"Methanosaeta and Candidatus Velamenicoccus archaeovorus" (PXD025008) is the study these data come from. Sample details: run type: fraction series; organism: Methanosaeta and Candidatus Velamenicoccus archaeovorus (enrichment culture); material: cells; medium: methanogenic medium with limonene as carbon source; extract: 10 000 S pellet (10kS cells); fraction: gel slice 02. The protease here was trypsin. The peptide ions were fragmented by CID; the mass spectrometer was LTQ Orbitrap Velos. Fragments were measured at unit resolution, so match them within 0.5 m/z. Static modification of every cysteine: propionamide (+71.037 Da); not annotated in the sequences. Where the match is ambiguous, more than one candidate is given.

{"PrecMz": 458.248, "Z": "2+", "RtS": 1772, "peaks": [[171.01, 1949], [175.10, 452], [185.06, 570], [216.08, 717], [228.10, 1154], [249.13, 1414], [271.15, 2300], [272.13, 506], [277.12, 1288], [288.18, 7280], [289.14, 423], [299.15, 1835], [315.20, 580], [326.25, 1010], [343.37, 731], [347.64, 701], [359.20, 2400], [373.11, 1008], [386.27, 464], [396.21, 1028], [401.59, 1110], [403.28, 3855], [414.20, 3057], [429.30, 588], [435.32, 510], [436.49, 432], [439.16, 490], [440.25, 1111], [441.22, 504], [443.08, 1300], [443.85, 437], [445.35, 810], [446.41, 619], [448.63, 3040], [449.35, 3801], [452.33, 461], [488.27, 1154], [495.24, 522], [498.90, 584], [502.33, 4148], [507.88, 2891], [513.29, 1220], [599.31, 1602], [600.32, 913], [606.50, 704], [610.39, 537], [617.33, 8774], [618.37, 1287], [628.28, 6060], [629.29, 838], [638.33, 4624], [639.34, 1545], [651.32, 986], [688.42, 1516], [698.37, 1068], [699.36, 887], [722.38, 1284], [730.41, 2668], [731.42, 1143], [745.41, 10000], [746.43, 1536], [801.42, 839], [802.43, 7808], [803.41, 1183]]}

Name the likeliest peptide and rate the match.
1) LGGADVDLR [0.99]

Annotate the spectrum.
171.01: b2+
175.10: y1+
228.10: b3+
271.15: y2-NH3+ or a4+
288.18: y2+
299.15: b4+
396.21: b5-H2O+
403.28: y3+
414.20: b5+
449.35: parent-H2O++
495.24: b6-H2O+
502.33: y4+
513.29: b6+
599.31: y5-H2O+
610.39: b7-H2O+
617.33: y5+
618.37: y5+ isotope
628.28: b7+
629.29: b7+ isotope
688.42: y6+
745.41: y7+
746.43: y7+ isotope
802.43: y8+
803.41: y8+ isotope

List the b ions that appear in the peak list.
b2, b3, b4, b5, b6 and b7.

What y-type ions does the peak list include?
y1, y2, y3, y4, y5, y6, y7 and y8.

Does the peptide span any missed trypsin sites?
Zero missed sites.